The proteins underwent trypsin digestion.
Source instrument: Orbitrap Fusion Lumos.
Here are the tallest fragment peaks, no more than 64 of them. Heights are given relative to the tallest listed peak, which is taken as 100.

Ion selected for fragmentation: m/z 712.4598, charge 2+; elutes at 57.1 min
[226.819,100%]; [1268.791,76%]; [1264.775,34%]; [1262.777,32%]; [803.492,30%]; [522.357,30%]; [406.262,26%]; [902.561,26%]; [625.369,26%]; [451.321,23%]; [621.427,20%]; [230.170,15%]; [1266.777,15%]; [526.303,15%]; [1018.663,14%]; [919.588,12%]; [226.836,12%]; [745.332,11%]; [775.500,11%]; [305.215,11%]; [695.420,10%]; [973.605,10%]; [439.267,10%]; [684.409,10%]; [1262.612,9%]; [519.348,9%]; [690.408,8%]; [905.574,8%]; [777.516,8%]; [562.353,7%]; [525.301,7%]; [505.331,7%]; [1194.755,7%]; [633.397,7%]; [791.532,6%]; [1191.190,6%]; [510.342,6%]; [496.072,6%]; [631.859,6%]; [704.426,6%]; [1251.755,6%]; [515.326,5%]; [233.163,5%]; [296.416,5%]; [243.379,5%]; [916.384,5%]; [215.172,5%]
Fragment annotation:
- whole tag, 305.215
- y1, 451.321
- y2-NH3, 505.331
- y2, 522.357
- y3, 621.427
- b3, 633.397
- b4, 690.408
- a5, 775.500
- y5, 791.532
- b5, 803.492
- b6, 902.561
- b7, 973.605
Match: EAK(+304.21)GLVAK(+304.21), firm
Calculated mass: 1422.9055 Da
Mass error: -0.3 ppm
Matched intensity: 26%
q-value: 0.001
Measured neutral mass: 1422.905 Da
Order not shown by the fragments: E1-K3